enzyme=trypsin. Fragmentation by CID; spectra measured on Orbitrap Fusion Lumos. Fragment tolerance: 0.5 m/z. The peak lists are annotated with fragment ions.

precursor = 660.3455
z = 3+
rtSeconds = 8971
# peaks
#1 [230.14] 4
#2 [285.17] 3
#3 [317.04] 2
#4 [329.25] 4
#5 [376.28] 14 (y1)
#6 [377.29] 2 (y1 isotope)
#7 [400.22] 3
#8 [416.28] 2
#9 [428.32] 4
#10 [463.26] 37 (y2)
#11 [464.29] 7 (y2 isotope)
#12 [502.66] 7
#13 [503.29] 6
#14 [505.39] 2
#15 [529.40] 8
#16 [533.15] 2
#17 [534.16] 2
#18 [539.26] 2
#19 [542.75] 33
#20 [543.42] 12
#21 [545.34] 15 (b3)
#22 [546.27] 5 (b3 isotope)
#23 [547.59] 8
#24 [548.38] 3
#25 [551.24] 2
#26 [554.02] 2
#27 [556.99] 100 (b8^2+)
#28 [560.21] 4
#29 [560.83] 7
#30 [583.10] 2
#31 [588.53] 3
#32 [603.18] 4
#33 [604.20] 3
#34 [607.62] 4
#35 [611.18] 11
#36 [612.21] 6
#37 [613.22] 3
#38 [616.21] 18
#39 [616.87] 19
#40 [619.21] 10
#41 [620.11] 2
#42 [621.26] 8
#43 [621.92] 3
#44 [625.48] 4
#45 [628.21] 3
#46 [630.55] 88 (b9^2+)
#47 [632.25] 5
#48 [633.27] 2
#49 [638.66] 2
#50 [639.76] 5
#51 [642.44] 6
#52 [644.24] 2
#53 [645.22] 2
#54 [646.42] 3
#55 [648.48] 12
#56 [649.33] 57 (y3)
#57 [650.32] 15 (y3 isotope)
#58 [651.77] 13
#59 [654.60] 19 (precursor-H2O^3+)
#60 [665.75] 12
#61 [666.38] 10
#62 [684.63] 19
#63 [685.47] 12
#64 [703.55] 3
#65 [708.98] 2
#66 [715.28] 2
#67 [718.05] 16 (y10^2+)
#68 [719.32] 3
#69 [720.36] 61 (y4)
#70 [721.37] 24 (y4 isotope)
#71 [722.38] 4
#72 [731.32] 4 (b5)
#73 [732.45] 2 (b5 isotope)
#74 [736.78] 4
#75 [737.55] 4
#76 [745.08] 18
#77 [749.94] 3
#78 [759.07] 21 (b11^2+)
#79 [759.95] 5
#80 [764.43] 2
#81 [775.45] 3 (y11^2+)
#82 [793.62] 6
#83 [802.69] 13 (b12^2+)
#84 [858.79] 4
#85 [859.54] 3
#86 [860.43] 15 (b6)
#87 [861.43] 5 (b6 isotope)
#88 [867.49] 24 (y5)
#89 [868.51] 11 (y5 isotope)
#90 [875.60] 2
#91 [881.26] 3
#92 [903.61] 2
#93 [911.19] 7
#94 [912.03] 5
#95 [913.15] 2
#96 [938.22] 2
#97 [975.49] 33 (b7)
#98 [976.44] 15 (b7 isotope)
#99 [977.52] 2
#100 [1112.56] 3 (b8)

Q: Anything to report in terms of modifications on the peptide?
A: Yes, it bears a TMT 6/10/11-plex tag on the N-terminus and a TMT 6/10/11-plex tag on K13.

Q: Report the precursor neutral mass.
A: Applying (m/z − 1.00728) × 3 yields 1978.015 Da.

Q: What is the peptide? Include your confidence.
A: (tmt)-SIDSVEDHFAWSK(tmt)
Estimated probability: 99%

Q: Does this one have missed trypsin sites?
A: None present.

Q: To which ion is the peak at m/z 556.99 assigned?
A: You are looking at b8^2+ at m/z 556.99, which corresponds to the first 8 residues (SIDSVEDH), charge 2+.

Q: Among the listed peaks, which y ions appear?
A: y1, y2, y3, y4, y5, y10 and y11.

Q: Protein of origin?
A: Peroxiredoxin-6 (Prdx6, O35244), residues 72 to 84.